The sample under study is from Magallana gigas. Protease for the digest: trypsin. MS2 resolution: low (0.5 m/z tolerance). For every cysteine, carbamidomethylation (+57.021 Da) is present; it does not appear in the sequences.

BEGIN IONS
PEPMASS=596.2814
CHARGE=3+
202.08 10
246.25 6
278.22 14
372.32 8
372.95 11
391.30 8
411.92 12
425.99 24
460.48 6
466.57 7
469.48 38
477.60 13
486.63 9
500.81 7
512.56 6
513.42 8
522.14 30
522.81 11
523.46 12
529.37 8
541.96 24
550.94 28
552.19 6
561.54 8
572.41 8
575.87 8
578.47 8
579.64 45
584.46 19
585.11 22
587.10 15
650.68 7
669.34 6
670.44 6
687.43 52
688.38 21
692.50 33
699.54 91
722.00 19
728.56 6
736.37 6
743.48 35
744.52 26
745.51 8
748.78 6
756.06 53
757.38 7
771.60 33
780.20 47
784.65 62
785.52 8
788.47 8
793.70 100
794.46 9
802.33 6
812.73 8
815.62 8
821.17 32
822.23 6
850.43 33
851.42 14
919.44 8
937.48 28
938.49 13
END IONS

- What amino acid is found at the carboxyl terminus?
  Lysine [K].

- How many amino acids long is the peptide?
  15 residues in total.

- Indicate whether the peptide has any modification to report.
  None.

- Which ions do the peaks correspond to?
  202.08 [b2], 246.25 [y2], 425.99 [y7++ or b7++], 469.48 [y8++ or b8++], 541.96 [b9-H2O++ or y9-H2O++], 550.94 [y9++ or b9++], 572.41 [y5], 687.43 [y6 or y11++], 722.00 [b12++], 771.60 [b13++], 793.70 [y13++], 821.17 [b14++], 919.44 [b8-H2O or y8-H2O], 937.48 [y8 or b8]

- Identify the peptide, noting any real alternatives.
  SNPDSWYSYDNLVVK - very high, 99%

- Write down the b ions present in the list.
  b2, b12, b13 and b14.

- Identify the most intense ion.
  The peak at m/z 793.70 is the ion y13++, which here means the last 13 residues (PDSWYSYDNLVVK), charge 2+.